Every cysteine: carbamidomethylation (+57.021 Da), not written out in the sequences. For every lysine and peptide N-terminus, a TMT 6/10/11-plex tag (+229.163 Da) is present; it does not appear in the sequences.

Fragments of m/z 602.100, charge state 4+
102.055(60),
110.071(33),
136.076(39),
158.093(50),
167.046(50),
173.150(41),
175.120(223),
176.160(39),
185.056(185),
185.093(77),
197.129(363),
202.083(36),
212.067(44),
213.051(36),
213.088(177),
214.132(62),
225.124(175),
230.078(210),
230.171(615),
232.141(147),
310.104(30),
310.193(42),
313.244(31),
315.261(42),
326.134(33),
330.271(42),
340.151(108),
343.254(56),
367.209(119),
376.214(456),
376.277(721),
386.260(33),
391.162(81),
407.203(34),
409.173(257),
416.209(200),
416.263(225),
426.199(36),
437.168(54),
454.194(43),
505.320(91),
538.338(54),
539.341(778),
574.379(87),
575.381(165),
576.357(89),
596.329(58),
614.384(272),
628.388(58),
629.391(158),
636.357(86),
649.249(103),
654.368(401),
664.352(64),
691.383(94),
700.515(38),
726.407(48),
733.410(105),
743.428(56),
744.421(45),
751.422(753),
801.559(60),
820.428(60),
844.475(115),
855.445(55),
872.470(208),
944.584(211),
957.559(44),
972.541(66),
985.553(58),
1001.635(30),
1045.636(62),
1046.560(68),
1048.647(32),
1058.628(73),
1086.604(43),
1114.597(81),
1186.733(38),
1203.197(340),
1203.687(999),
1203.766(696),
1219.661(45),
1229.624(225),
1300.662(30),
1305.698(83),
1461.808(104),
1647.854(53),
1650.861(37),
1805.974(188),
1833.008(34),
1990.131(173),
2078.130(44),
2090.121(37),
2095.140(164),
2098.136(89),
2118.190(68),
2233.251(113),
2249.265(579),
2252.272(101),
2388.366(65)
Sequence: LKEDNCSVLKDQLR
ID confidence: 90%
Modifications: only the fixed ones; Theoretical neutral mass: 2404.3717 Da; Measured neutral mass: 2404.371 Da; Residues whose order the peaks leave open: E3-D4, C6-S7, L9-D11
Peak identities: 175.120 (y1), 416.263 (y3), 1001.635 (y6), 1461.808 (y10), 343.254 (b1), 700.515 (b2), 944.584 (b4), 1058.628 (b5), 1305.698 (b7), 1990.131 (b11), 2118.190 (b12), 158.093 (y1-17), 315.261 (a1), 801.559 (a3), 1203.197 (prec(2+)), 102.055 (immonium E), 230.171 (cleaved tag)

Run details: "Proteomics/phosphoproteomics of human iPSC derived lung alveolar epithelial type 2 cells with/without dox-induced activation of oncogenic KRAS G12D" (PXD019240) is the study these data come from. The sample derives from Homo sapiens. Sample details: strain: iPSC line with NKX2-1 GFP and SFTPC tdTomato reporters; material: iPSC-derived alveolar epithelial type 2 cells; genotype: doxycycline-inducible KRAS G12D in AAVS1; extract: whole proteome; tmt mix: doxycycline vs vehicle. Cleavage enzyme: trypsin. For these measurements the instrument was Q Exactive HF-X. The peak lists were processed by MaxQuant, which moves fragments of known charge to their 1+ m/z.